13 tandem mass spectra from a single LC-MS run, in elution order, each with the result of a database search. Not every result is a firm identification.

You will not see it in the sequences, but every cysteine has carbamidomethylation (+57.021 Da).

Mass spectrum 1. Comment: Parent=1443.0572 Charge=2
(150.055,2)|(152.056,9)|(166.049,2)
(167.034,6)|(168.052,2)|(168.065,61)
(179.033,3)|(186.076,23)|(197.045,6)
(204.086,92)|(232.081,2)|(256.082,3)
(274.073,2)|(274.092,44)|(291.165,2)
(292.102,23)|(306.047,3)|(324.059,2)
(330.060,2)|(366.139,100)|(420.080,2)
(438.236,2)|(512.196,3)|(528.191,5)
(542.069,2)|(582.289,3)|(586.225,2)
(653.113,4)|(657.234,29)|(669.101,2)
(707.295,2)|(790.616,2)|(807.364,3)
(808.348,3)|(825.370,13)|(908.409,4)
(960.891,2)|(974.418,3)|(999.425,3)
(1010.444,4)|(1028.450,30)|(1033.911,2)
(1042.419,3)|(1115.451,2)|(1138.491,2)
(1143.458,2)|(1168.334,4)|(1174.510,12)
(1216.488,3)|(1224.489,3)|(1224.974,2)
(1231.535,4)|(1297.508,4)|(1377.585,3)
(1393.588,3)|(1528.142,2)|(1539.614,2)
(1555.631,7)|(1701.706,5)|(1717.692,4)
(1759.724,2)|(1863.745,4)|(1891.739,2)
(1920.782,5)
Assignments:
366.139 ox HexHexNAc
204.086 ox HexNAc
168.065 ox HexNAc-2H2O
274.092 ox NeuAc-H2O
1028.450 Y1
657.234 ox HexHexNAcNeuAc
292.102 ox NeuAc
186.076 ox HexNAc-H2O
825.370 Y0
1174.510 Y1+Fuc
1555.631 Y4
528.191 ox Hex2HexNAc
1231.535 Y2
1717.692 Y5
582.289 y6
512.196 ox HexHexNAcFuc
1393.588 Y3
1377.585 Y2+Fuc
438.236 y4
291.165 y3
Ranked matches:
1. EN(HexNAc4Hex5Fuc1NeuAc1)GSFSGK	0.90

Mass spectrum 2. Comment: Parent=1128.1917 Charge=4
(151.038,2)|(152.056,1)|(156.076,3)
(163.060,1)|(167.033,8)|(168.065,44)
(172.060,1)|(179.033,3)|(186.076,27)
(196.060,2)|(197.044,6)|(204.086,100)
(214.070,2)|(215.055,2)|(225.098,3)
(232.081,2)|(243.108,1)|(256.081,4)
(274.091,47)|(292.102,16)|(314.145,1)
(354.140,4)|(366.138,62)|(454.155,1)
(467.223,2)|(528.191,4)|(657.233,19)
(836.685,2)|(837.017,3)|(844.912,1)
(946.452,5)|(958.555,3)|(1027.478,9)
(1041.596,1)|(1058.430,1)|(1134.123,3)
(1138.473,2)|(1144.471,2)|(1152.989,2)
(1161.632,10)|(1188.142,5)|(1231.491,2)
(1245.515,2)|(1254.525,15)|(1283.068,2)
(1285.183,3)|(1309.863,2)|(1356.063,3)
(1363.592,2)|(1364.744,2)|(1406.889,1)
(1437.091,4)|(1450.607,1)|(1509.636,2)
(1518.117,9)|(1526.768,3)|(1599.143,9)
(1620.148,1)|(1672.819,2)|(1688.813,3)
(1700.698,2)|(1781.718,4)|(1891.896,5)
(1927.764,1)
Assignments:
204.086 ox HexNAc
366.138 ox HexHexNAc
274.091 ox NeuAc-H2O
168.065 ox HexNAc-2H2O
186.076 ox HexNAc-H2O
657.233 ox HexHexNAcNeuAc
292.102 ox NeuAc
1254.525 Y1 2+
1599.143 Y5 2+
1518.117 Y4 2+
528.191 ox Hex2HexNAc
1437.091 Y3 2+
354.140 b3
837.017 Y1 3+ iso1
1356.063 Y2 2+
225.098 b2
156.076 y1
1138.473 b9
1363.592 b11
836.685 Y1 3+
1152.989 Y0 2+
467.223 b4
314.145 y3
1450.607 b12
243.108 y2
Ranked matches:
1. SHEIWTHSCPQSPGN(HexNAc4Hex5NeuAc2)GTDASH	0.90

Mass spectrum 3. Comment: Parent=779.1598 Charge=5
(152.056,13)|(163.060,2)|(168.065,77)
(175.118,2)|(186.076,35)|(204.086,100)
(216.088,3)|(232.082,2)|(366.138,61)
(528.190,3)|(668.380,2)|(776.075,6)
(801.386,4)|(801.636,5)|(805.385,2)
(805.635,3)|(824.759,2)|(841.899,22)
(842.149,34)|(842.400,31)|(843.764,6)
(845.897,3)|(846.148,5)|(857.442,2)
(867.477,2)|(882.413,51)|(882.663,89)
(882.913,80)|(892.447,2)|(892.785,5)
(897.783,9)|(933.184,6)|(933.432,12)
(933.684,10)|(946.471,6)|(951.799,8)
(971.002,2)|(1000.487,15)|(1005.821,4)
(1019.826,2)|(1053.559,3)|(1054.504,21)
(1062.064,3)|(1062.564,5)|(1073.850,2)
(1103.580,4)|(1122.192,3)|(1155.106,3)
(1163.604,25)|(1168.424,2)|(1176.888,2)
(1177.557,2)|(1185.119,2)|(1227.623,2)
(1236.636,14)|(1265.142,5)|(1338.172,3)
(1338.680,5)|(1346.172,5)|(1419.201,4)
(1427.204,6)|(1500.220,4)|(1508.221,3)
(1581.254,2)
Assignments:
204.086 ox HexNAc
168.065 ox HexNAc-2H2O
366.138 ox HexHexNAc
186.076 ox HexNAc-H2O
1163.604 Y1 2+
1236.636 Y1+Fuc 2+
897.783 Y3 3+
951.799 Y4 3+
1427.204 Y4 2+
776.075 Y1 3+
843.764 Y2 3+
1346.172 Y3 2+
1338.680 Y2+Fuc 2+ iso1
1265.142 Y2 2+
1062.564 Y0 2+ iso1
892.785 Y2+Fuc 3+ iso1
1005.821 Y5 3+
528.190 ox Hex2HexNAc
1508.221 Y5 2+
1062.064 Y0 2+
1338.172 Y2+Fuc 2+
824.759 Y1+Fuc 3+
175.118 y1
857.442 b7
867.477 y8
892.447 Y2+Fuc 3+
668.380 y6
Ranked matches:
1. KQELSRDN(HexNAc4Hex5Fuc1)ATLQATLHAAR	0.90

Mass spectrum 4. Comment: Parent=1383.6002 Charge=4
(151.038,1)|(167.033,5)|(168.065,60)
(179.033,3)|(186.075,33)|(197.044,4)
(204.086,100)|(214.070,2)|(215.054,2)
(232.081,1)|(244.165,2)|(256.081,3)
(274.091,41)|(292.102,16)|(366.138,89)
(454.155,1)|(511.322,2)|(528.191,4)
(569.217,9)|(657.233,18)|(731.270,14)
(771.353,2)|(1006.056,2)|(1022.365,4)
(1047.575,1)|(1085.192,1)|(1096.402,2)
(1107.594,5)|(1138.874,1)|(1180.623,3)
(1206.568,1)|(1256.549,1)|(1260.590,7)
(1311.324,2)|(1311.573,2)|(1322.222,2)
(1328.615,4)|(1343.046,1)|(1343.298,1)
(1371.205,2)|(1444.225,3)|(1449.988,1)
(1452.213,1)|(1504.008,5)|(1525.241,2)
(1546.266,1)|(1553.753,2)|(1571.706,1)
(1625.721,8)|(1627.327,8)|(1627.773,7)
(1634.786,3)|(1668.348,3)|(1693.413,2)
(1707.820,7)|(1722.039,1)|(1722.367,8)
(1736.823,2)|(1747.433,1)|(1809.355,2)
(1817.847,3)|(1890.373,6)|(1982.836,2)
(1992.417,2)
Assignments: nothing assigned
Ranked matches: none found

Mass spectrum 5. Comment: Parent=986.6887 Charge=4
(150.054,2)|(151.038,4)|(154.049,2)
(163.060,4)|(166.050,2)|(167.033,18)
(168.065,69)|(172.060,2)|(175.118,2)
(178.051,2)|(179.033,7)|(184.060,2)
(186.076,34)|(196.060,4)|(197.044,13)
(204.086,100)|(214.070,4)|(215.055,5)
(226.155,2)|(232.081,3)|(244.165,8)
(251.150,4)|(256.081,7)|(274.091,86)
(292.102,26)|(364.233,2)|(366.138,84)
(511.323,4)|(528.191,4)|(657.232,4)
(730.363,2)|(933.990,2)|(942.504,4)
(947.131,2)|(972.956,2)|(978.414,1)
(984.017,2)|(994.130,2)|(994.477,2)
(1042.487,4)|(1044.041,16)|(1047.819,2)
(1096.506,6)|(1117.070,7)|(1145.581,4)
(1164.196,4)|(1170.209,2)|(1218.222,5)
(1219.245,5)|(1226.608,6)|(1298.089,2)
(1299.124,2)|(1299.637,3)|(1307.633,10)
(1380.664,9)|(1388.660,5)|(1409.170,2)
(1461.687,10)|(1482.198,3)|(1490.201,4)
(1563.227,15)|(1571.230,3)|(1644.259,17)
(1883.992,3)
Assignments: nothing assigned
Ranked matches: unknown

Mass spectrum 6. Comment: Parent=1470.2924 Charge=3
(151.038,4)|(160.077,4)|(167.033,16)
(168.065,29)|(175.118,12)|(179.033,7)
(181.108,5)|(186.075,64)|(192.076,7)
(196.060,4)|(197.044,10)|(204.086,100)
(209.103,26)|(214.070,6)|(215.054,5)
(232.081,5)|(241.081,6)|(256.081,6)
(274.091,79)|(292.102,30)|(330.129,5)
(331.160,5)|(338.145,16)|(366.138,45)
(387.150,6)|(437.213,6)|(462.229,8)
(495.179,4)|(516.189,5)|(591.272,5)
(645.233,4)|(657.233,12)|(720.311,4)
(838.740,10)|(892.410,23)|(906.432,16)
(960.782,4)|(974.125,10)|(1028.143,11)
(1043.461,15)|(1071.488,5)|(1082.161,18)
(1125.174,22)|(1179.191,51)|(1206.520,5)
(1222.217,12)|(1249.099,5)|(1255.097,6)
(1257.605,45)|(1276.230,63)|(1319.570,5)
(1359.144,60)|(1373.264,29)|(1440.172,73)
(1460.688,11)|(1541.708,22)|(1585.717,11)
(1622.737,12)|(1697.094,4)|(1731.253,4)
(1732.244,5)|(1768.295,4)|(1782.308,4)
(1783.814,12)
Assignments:
204.086 ox HexNAc
274.091 ox NeuAc-H2O
186.075 ox HexNAc-H2O
1359.144 Y1 2+
366.138 ox HexHexNAc
1257.605 Y0 2+
292.102 ox NeuAc
168.065 ox HexNAc-2H2O
209.103 b2
906.432 Y1 3+
338.145 b3
1043.461 y9
175.118 y1
657.233 ox HexHexNAcNeuAc
838.740 Y0 3+
462.229 y4
437.213 b4
591.272 y5
181.108 a2
1206.520 y10
720.311 y6
Ranked matches:
1. AHEVSEISVRTVYPPEEETGER with O-linked sugar of composition HexNAc2Hex2NeuAc4 (+1894.646 Da) (unlocalised)	0.90

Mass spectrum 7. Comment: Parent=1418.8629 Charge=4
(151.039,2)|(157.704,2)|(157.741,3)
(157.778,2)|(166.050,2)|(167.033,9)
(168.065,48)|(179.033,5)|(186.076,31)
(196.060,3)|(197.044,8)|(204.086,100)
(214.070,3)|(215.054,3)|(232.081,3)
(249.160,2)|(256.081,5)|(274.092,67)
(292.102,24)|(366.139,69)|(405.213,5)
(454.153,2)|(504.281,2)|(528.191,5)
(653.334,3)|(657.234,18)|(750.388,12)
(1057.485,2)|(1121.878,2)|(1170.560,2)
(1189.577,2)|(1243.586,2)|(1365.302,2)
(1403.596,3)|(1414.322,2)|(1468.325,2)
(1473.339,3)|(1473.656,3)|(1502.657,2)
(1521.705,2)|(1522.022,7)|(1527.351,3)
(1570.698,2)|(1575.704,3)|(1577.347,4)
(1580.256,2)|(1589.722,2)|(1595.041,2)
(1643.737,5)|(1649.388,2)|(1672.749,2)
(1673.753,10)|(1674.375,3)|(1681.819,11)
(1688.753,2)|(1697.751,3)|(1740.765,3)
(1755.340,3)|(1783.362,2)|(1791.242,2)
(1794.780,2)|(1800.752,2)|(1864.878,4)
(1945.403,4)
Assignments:
204.086 ox HexNAc
366.139 ox HexHexNAc
274.092 ox NeuAc-H2O
168.065 ox HexNAc-2H2O
186.076 ox HexNAc-H2O
292.102 ox NeuAc
657.234 ox HexHexNAcNeuAc
750.388 y7
1681.819 Y1 2+
528.191 ox Hex2HexNAc
405.213 b3
1945.403 Y4 2+
1403.596 y13
653.334 y6
1502.657 y14
1688.753 y16
1057.485 y9
249.160 a2
1580.256 Y0 2+
504.281 b4
Ranked matches:
1. YIQVVYLHNNN(HexNAc4Hex6Fuc1NeuAc2)ISVVGSSDFCPPGHNTK	0.90

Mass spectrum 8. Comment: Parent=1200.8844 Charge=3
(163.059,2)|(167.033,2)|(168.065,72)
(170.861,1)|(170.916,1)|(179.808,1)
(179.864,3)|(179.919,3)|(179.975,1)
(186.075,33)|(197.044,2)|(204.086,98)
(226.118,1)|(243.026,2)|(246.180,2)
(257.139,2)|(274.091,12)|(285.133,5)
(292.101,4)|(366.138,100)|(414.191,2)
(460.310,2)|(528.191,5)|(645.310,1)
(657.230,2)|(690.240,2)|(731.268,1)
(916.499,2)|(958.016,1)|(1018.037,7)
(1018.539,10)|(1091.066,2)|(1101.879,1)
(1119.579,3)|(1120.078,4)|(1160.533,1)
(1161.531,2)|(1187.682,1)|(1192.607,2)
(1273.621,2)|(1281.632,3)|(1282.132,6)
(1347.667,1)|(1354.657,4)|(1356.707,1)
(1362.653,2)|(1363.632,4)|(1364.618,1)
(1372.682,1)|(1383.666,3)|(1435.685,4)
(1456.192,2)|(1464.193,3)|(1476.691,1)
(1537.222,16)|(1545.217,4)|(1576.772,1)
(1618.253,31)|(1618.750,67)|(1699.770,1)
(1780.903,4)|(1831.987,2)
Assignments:
366.138 ox HexHexNAc
204.086 ox HexNAc
168.065 ox HexNAc-2H2O
186.075 ox HexNAc-H2O
1018.539 Y1 2+ iso1
1018.037 Y1 2+
1282.132 Y4 2+ iso1
528.191 ox Hex2HexNAc
285.133 b2
1120.078 Y2 2+ iso1
1281.632 Y4 2+
1119.579 Y2 2+
460.310 y4
257.139 a2
916.499 Y0 2+
246.180 y2
1091.066 Y1+Fuc 2+
1831.987 Y0
1273.621 b11
1192.607 Y2+Fuc 2+
1362.653 Y5 2+
414.191 b3-H2O
1161.531 b10 iso1
1187.682 y11
1160.533 b10
645.310 b5
1372.682 b12
Ranked matches:
1. HFFNVSDELALVTIVK plus an N-glycan near 1769 Da; its composition is open	0.90

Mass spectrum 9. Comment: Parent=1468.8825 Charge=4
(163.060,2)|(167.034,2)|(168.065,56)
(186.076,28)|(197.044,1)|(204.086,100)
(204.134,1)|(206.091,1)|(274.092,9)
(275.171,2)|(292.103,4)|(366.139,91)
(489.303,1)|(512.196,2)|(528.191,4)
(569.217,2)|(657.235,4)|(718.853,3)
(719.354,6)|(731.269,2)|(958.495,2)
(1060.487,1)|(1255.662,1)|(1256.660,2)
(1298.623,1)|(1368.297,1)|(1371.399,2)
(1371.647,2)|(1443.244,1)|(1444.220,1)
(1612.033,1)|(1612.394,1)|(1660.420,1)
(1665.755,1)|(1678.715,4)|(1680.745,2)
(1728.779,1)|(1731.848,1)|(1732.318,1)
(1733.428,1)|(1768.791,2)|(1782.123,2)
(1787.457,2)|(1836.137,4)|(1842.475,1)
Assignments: nothing assigned
Ranked matches: unassigned

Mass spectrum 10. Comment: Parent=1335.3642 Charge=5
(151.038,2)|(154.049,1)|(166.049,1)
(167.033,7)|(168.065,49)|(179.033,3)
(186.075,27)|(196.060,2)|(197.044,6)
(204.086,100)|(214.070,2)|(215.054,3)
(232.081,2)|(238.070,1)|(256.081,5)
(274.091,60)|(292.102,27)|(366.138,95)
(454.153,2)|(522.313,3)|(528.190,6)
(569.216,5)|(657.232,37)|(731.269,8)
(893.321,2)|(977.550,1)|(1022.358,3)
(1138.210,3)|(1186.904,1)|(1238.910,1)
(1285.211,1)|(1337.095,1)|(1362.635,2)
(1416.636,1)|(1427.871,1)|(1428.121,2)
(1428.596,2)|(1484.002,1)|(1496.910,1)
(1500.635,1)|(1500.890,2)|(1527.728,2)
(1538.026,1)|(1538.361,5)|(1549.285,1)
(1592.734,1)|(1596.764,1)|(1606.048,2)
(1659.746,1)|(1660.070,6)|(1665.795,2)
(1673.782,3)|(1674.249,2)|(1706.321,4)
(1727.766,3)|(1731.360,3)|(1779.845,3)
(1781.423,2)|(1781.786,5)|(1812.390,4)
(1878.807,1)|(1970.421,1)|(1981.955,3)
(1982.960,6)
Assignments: nothing assigned
Ranked matches: no confident match

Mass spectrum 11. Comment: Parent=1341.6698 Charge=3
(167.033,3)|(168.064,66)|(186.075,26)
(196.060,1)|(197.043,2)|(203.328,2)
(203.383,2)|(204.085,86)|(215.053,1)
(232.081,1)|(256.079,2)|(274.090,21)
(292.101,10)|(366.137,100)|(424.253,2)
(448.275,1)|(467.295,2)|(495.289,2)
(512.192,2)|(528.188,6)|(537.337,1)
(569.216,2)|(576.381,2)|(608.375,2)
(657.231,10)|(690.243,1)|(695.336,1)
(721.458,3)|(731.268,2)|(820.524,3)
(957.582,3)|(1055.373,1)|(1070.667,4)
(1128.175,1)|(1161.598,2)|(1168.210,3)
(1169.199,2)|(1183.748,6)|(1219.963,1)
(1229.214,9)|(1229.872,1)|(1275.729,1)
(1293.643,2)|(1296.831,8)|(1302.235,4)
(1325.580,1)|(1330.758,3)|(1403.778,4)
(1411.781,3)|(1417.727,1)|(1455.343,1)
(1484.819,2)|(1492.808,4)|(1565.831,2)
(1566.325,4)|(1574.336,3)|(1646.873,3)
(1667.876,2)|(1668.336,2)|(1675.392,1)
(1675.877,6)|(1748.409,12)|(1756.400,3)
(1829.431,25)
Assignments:
366.137 ox HexHexNAc
204.085 ox HexNAc
168.064 ox HexNAc-2H2O
186.075 ox HexNAc-H2O
1229.214 Y1 2+
1296.831 b13
528.188 ox Hex2HexNAc
1183.748 b12
1302.235 Y1+Fuc 2+
1070.667 b11
1492.808 Y4 2+
1403.778 Y2+Fuc 2+
957.582 b10
1411.781 Y3 2+
1330.758 Y2 2+
820.524 b9
721.458 b8
495.289 b6
512.192 ox HexHexNAcFuc
424.253 int. PLGGV
608.375 b7
467.295 a6
537.337 int. PLGGVI
448.275 y4
Ranked matches:
1. APLGGVILVHLIIPGLNETTVK, glycosylated (about 1769 Da of glycan, composition uncertain)	0.90

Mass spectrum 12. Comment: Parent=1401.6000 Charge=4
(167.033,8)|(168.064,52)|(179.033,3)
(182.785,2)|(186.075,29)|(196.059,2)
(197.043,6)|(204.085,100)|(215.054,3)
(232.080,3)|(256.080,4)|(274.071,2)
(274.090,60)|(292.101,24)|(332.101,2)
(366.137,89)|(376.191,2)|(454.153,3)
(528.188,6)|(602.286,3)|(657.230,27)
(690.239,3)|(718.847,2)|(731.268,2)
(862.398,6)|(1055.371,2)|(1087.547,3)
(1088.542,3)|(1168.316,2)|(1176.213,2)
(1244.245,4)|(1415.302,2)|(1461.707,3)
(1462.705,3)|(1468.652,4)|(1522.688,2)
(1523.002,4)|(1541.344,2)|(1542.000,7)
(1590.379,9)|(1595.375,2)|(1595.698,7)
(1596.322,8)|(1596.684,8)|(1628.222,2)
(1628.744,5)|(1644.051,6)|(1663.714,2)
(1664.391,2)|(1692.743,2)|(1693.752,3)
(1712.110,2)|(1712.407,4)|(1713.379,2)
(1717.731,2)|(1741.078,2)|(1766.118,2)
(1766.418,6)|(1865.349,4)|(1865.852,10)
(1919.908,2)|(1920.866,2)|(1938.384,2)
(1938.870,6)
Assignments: nothing assigned
Ranked matches: no peptide assigned

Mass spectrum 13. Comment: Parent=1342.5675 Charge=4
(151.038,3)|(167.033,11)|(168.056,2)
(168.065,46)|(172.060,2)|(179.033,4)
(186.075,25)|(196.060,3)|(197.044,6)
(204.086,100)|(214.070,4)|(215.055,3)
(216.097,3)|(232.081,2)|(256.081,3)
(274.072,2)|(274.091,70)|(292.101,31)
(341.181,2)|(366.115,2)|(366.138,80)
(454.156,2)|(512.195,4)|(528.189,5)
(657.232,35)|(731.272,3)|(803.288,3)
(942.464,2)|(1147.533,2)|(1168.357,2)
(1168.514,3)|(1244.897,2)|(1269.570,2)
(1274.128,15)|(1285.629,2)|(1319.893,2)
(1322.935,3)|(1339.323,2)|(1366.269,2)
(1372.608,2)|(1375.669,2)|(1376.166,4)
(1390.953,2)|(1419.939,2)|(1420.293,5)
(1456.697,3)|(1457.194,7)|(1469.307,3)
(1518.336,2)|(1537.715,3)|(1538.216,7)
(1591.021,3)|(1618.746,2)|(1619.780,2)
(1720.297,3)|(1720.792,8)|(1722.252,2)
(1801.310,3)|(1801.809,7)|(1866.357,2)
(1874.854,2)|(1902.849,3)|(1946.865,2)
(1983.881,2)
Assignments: nothing assigned
Ranked matches: no peptide assigned

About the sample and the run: Peptides were produced with trypsin as the protease. Fragmentation was carried out by HCD.